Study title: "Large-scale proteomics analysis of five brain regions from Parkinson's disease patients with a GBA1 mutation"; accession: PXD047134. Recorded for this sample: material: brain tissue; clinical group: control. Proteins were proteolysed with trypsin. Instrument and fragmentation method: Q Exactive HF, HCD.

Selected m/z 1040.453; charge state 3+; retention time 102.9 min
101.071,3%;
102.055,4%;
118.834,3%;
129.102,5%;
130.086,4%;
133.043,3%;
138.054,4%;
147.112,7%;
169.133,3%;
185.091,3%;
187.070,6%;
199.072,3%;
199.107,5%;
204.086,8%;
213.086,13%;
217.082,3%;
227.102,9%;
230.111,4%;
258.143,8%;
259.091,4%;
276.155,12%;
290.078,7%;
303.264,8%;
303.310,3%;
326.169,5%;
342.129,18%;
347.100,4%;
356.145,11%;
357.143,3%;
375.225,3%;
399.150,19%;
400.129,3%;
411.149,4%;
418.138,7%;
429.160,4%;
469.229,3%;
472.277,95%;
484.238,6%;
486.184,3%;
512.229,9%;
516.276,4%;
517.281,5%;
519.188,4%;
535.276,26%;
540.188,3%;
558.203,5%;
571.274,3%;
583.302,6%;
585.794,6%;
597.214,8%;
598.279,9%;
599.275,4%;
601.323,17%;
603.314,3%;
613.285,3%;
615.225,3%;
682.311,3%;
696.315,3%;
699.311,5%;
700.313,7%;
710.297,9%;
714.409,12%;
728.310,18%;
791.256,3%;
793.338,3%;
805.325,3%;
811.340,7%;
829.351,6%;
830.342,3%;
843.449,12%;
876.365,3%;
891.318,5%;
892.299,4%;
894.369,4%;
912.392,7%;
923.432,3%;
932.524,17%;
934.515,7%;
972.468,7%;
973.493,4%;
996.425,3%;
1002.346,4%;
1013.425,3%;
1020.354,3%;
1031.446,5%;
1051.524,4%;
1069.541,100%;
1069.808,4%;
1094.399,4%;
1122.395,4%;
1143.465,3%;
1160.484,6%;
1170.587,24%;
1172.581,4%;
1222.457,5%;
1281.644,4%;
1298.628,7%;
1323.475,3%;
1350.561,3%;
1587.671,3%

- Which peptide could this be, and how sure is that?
  #1 ESPDEGITTTEGEGEC[+57.0215]EQTPEELEPVEK, very strong

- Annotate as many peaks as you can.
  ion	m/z
y1	147.11
y2	276.16
y3	375.23
y4	472.28
y5	601.32
y6	714.41
y7	843.45
y9	1069.54
y9(2+)	535.28
y10	1170.59
y10(2+)	585.79
y11	1298.63
b2	217.08
b4	429.16
b5	558.20
b6	615.23
b7	728.31
b8	829.35
b10	1031.45
b11	1160.48
y1-18	129.10
y1-17	130.09
y2-18	258.14
y5-18	583.30
y9-18	1051.52
b2-18	199.07
b4-18	411.15
b5-18	540.19
b6-18	597.21
b7-18	710.30
b8-18	811.34
b9-18	912.39
b10-18	1013.43
a1	102.06
a7	700.31
internal SP	185.09
internal EG	187.07
internal TP	199.11
internal PD	213.09
internal PE	227.10
internal QT	230.11
internal EE	259.09
internal EC[+57.0215]	290.08
internal EPV	326.17
internal PDE	342.13
internal GEC[+57.0215]	347.10
internal PEE	356.15
internal PDEG	399.15
internal C[+57.0215]EQ-18	400.13
internal C[+57.0215]EQ	418.14
internal PEEL	469.23
internal C[+57.0215]EQT	519.19
internal PDEGIT	613.29
imm. Q	101.07
imm. C(cam)	133.04

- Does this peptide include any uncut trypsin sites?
  No site was missed.

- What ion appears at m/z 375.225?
  For m/z 375.225, the assignment is y3: the last 3 residues (VEK), charge 1+.

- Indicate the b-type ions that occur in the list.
  b2, b4, b5, b6, b7, b8, b10 and b11.

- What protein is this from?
  Microtubule-associated protein 1B (MAP1B, P46821), residues 890 to 917.